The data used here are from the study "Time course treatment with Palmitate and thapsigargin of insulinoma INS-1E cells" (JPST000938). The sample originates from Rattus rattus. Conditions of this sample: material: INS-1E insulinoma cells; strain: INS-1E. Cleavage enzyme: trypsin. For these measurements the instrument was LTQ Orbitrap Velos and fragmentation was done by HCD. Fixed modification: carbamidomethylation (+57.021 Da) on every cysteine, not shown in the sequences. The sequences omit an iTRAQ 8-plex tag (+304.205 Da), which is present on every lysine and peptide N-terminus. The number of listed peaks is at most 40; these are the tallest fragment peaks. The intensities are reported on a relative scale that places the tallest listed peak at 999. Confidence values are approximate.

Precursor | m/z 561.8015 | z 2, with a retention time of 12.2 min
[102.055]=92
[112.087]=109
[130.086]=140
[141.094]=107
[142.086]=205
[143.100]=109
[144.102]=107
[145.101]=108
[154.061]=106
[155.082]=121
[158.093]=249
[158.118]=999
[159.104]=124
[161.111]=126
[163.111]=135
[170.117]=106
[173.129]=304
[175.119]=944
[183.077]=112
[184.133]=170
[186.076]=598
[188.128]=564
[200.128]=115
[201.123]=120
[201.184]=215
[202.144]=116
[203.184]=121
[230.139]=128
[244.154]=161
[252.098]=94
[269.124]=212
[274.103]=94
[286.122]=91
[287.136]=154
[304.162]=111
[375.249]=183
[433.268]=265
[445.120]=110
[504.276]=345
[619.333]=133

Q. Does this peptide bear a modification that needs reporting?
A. None.

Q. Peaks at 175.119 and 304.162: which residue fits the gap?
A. Taking the difference yields 129.043, in agreement with glutamate (E), residue mass 129.043.

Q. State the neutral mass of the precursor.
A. The value is 1121.588 Da, the product of (m/z − 1.00728) and 2.

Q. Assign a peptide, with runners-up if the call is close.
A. QADSLER
Match confidence: 0.90

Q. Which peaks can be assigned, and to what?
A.
- immonium E, 102.055
- immonium R-NH3, 112.087
- y1-NH3, 158.093
- y1, 175.119
- ADS internal, 274.103
- y2-NH3, 287.136
- y2, 304.162
- b1, 433.268
- y4, 504.276
- b3, 619.333